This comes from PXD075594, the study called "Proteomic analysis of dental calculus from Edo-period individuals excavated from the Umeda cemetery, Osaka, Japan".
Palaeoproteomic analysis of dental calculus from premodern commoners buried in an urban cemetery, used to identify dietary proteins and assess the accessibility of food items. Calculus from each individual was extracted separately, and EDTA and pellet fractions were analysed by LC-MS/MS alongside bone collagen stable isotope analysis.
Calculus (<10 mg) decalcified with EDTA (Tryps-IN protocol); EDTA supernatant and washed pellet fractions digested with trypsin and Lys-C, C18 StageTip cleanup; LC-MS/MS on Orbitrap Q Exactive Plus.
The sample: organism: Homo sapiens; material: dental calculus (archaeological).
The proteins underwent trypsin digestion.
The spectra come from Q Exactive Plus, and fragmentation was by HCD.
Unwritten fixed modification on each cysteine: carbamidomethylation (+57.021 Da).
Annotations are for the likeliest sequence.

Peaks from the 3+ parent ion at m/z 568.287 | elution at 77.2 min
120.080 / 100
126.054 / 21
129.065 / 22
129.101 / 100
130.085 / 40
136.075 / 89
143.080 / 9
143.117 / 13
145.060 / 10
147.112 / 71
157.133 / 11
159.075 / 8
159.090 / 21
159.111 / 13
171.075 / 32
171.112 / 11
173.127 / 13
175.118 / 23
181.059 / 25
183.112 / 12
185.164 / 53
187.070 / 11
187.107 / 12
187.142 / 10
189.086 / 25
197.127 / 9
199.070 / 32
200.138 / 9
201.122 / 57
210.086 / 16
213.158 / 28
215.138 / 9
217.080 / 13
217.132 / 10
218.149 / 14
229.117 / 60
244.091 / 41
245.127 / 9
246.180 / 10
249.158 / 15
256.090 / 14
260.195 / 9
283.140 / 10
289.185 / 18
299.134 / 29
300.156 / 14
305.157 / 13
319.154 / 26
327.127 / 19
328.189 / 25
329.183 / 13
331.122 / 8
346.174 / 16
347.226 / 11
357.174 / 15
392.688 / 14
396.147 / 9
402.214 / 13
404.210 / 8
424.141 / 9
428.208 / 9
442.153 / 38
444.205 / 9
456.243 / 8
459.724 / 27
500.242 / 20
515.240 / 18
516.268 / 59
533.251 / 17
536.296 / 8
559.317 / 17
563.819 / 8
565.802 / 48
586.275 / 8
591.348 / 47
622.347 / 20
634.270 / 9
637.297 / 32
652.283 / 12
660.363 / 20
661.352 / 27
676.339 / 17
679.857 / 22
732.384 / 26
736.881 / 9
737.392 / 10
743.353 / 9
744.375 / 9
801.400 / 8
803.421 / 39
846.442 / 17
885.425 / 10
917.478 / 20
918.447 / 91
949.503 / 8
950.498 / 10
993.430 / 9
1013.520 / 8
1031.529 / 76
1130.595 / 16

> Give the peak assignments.
y1 +K at 147.112, y2 +A at 218.149, y3 +A at 289.185, y4 +D at 404.210, y5 +E at 533.251, y6 +K at 661.352, y7 +A at 732.384, y8 +A at 803.421, y8^2+ at 402.214, y9 +N(+0.98) at 918.447, y9^2+ at 459.724, y10 +I at 1031.529, y10^2+ at 516.268, y11 +V at 1130.595, y11^2+ at 565.802, y12^2+ +L at 622.347, y13^2+ +D at 679.857, b2 +ES at 217.080, b15^2+ at 743.353, y1-H2O at 129.101, y1-NH3 at 130.085, y2-H2O at 200.138, y2-NH3 at 201.122, y5-H2O at 515.240, y10-H2O at 1013.520, b2-H2O at 199.070, b3-H2O at 256.090, b4-H2O at 327.127, b5-H2O at 442.153, a2 at 189.086, int(GAD) at 244.091, int(ADL) at 300.156, int(SGAD) at 331.122, int(GADL) at 357.174, int(AKED) at 444.205

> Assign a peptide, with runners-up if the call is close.
ESGADLVIN(+0.98)AAKEDAAK, very strong

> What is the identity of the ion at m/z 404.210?
m/z 404.210 is y4: the last 4 residues (DAAK), charge 1+.